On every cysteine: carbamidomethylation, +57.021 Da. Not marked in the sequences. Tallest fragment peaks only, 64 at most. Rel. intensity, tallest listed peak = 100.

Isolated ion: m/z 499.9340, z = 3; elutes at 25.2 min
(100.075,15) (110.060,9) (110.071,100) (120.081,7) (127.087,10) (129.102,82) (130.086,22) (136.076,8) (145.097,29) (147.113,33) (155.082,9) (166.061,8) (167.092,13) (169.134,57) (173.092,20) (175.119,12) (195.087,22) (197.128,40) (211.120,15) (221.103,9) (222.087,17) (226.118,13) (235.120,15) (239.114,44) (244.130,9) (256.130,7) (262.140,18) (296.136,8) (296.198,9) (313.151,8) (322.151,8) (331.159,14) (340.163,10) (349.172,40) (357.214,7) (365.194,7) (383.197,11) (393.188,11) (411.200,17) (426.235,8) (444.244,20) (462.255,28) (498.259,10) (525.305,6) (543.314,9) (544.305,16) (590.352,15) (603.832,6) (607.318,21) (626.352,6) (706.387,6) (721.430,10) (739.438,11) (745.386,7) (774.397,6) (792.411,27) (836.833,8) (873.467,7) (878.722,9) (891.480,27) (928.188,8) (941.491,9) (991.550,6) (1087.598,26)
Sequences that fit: {"ATTHPVVSDKLSDK": "99%"}
Mods: none | Monoisotopic mass: 1496.7835 Da | Mass error: -2.2 ppm | Explained intensity: 76% | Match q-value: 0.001 | Observed mass: 1496.780 Da | Residues whose order the peaks leave open: A1-T2, T3-H4, P5-V6, S8-D9
Identified fragments: y1 = 147.113; y2 = 262.140; y3 = 349.172; y4 = 462.255; y5 = 590.352; y7 = 792.411; y8 = 891.480; y10 = 1087.598; y10(2+) = 544.305; b2 = 173.092; b4 = 411.200; b6 = 607.318; b7 = 706.387; y1-H2O = 129.102; y1-NH3 = 130.086; y2-H2O = 244.130; y3-H2O = 331.159; y4-H2O = 444.244; y7-H2O = 774.397; y8-H2O = 873.467; y11-H2O(2+) = 603.832; b2-H2O = 155.082; b3-H2O = 256.130; b4-H2O = 393.188; a2 = 145.097; internal PV-CO = 169.134; internal PV = 197.128; internal TH-CO = 211.120; internal TH-H2O = 221.103; internal HP = 235.120; internal TH = 239.114; internal PVV = 296.198; internal TTH-H2O = 322.151; internal TTH = 340.163; internal DKL = 357.214; internal PVVSD = 498.259; internal PVVSDK = 626.352; immonium H = 110.071

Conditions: Taxon: Arabidopsis thaliana. Study of how the intron lariat spliceosome disassembly factors ILP1 and NTR1 promote microRNA biogenesis in Arabidopsis. Immunoprecipitation with GFP-Trap from flowers of plants expressing ILP1-GFP or free GFP (35S-GFP control), followed by LC-MS/MS, identifies ILP1-interacting proteins such as NTR1. Experimental condition: material: flowers; genotype: ILP1-GFP transgenic; treatment: pull-down with ILP1-GFP bait; extract: GFP-Trap immunoprecipitate. Digestion: trypsin. Note that the data were acquired on LTQ Orbitrap Elite with HCD fragmentation.